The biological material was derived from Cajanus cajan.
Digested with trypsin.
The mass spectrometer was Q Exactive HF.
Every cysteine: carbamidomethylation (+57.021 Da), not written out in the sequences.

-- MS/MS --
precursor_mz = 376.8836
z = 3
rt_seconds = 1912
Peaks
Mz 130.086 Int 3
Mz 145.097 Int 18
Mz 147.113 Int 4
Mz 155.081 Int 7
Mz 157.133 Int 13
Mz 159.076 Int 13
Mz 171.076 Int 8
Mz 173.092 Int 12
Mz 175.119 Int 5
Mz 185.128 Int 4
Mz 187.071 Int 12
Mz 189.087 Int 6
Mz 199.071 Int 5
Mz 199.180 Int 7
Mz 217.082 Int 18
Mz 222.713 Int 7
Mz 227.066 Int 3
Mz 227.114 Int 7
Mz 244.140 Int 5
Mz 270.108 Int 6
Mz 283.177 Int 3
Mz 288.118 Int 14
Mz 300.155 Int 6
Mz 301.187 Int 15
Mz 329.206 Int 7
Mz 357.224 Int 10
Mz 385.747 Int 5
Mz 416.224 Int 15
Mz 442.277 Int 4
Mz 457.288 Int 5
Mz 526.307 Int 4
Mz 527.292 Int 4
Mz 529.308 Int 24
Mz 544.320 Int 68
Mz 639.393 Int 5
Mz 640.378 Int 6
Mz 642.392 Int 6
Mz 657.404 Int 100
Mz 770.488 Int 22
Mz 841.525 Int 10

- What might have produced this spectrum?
  1. ATDAIISRPGK (prob. 99%)

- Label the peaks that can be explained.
  y6 657.404; y5 544.320; y10++ 529.308; y7 770.488; a2 145.097; internal TD 217.082; y3 301.187; b3 288.118; internal DA-CO 159.076; internal AI-CO 157.133; b2 173.092; internal DA 187.071; internal ISR 357.224; y8 841.525; b2-H2O 155.081; y6++ 329.206; b3-H2O 270.108; internal DAI 300.155; y6-NH3 640.378; internal TD-CO 189.087; internal SR 244.140; y4 457.288; y6-H2O 639.393; y7++ 385.747; internal TD-H2O 199.071; y5-NH3 527.292; y1 147.113; internal AI 185.128; y5-H2O 526.307; y3-H2O 283.177; y1-NH3 130.086

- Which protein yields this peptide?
  Isocitrate dehydrogenase [NADP] (KK1_001019, A0A151SJ56), residues 188 to 198.

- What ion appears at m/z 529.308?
  m/z 529.308 is y10++: the last 10 residues (TDAIISRPGK), charge 2+.

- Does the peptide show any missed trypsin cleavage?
  No.